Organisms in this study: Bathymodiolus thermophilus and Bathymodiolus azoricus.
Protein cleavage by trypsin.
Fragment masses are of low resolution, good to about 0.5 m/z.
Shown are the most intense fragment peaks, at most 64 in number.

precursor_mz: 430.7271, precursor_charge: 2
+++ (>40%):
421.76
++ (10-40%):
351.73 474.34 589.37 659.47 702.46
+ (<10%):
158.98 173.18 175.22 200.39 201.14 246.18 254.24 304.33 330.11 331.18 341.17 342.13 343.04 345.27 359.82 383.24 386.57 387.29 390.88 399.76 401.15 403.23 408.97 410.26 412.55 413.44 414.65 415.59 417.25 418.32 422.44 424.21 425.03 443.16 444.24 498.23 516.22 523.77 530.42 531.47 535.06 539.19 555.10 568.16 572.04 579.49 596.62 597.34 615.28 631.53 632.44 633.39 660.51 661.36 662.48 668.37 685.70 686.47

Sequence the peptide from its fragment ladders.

Neutral mass 859.440 Da (precursor m/z 430.7271, 2+).

y ladder as read from the C-terminus, with water plus a proton (19.018) as the base:
y1 175.22: +156.20 = R
y2 246.18: +70.96 = A
y3 345.27: +99.09 = V
y4 474.34: +129.07 = E
y5 589.37: +115.03 = D
y6 702.46: +113.09 = L/I
Step from the last y ion to MH+: 157.99 = possibly A + S, or G + T

b series, reading in from the N-terminus, initial value a proton (1.007):
b? 387.29: +386.28 = an unresolved gap
b? 516.22: +128.93 = E
b? 615.28: +99.06 = V
b? 686.47: +71.19 = A
End of the b ladder to MH+ - H2O: 155.97 = R

From these steps alone: <gap 157.99>LDEVAR. Each L may be isoleucine.

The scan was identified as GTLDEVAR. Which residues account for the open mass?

- GT: calculated 158.069, observed 157.99
Peptide mass: 859.440 Da (calculated).

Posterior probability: 0.99
Fragment ions:
- y1, 175.22
- y2, 246.18
- b3-H2O, 254.24
- y3, 345.27
- y6 2+, 351.73
- b4, 387.29
- prec-H2O 2+, 421.76
- y4, 474.34
- b5-H2O, 498.23
- b5, 516.22
- y5, 589.37
- b6-H2O, 597.34
- b6, 615.28
- b7-H2O, 668.37
- b7, 686.47
- y6, 702.46